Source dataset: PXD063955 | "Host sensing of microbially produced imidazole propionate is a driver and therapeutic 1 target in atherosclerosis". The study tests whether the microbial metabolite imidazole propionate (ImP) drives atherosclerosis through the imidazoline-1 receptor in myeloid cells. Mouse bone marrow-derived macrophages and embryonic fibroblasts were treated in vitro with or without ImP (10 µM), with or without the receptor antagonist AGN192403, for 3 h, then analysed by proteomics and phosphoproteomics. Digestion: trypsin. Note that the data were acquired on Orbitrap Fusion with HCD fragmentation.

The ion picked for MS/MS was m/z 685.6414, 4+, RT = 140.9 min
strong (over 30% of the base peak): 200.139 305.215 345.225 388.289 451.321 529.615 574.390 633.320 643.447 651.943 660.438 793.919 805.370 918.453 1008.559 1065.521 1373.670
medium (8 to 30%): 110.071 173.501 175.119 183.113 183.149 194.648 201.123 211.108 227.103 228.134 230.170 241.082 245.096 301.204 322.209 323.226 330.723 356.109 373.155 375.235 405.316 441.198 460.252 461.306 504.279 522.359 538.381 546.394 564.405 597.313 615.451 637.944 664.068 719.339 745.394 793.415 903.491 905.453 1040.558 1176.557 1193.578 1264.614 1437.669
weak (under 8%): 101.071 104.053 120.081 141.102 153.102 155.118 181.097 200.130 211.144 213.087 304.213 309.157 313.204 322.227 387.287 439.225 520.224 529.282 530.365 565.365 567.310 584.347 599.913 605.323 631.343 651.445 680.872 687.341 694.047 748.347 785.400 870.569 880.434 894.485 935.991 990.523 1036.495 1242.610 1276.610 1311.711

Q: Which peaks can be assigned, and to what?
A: 175.119 y1, 375.235 y3, 504.279 y4, 633.320 y5, 748.347 y6, 805.370 y7, 918.453 y8, 1065.521 y9, 1193.578 y10, 1437.669 y12, 719.339 y12(2+), 1040.558 y15(2+), 694.047 y15(3+), 228.134 b2, 660.438 b3, 330.723 b3(2+), 870.569 b5, 651.943 b6(2+), 1176.557 y10-NH3, 1276.610 y11-CH4SO, 1373.670 y12-CH4SO, 687.341 y12-CH4SO(2+), 1008.559 y15-CH4SO(2+), 211.108 b2-NH3, 322.209 b3-NH3(2+), 200.139 a2, 373.155 int PM[Oxidation]Q, 520.224 int PM[Oxidation]QF, 643.447 int LK[TMTpro]P, 101.071 imm Q, 104.053 imm M, 120.081 imm F, 305.215 whole tag

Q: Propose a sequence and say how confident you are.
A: NLK[TMTpro]PIK[TMTpro]PM[Oxidation]QFLGDEETVR (highly likely) or NLK[TMTpro]PIK[TMTpro]P[Oxidation]MQFLGDEETVR (less likely)

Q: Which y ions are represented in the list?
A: y1, y3, y4, y5, y6, y7, y8, y9, y10, y12 and y15.

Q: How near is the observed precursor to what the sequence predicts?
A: The m/z should be 685.6394 in theory, so the error is +2.9 ppm.

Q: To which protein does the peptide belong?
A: Phosphoglycerate mutase 1 (Pgam1, Q9DBJ1), residues 223 to 240.

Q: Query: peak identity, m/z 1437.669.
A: At m/z 1437.669: y12, corresponding to the last 12 residues (PMQFLGDEETVR), charge 1+.